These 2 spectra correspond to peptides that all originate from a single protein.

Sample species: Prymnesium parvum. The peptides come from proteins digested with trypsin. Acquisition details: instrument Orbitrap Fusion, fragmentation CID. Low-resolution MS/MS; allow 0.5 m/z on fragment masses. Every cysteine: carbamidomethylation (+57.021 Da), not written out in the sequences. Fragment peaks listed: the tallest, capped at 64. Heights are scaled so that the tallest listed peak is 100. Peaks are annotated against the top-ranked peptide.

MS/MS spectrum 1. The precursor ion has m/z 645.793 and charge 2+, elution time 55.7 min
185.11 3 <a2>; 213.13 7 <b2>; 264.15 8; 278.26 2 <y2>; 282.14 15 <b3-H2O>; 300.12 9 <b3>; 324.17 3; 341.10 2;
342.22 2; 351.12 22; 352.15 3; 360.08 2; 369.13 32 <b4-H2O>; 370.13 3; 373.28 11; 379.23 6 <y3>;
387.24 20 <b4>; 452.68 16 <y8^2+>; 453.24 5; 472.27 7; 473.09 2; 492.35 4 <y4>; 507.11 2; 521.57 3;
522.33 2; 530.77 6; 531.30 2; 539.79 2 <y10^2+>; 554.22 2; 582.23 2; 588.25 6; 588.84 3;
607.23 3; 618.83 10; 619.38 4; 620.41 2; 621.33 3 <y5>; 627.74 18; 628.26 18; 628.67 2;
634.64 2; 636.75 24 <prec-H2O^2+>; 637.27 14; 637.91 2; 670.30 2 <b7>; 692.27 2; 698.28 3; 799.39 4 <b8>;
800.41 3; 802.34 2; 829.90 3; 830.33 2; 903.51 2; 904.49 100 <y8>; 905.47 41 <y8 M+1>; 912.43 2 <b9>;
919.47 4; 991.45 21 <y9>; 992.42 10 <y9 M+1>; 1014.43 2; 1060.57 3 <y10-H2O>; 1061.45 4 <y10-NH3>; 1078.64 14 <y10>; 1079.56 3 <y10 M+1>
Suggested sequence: DPSSPDAELTMK
P(correct): 99%

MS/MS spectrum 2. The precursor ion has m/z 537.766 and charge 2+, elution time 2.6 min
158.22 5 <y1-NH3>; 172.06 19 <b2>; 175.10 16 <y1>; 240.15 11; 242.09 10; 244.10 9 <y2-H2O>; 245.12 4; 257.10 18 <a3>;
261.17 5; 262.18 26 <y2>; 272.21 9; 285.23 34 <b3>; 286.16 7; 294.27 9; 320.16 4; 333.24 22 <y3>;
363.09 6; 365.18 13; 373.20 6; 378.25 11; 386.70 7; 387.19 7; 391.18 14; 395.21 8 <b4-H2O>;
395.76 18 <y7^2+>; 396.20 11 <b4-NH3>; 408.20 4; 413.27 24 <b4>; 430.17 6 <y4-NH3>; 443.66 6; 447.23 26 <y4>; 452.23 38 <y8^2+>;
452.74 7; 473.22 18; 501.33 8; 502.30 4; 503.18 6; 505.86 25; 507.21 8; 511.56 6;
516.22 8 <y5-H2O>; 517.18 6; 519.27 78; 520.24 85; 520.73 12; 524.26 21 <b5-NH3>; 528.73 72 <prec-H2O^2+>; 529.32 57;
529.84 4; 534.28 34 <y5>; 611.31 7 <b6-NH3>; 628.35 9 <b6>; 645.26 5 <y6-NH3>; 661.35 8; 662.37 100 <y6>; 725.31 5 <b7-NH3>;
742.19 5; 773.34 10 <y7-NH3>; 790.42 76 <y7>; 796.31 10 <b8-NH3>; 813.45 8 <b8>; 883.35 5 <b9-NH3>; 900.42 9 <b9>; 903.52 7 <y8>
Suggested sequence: GNIQQSNASR
P(correct): 99%

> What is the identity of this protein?
BRK domain-containing protein (AB1Y20_013409, A0AB34IFQ7).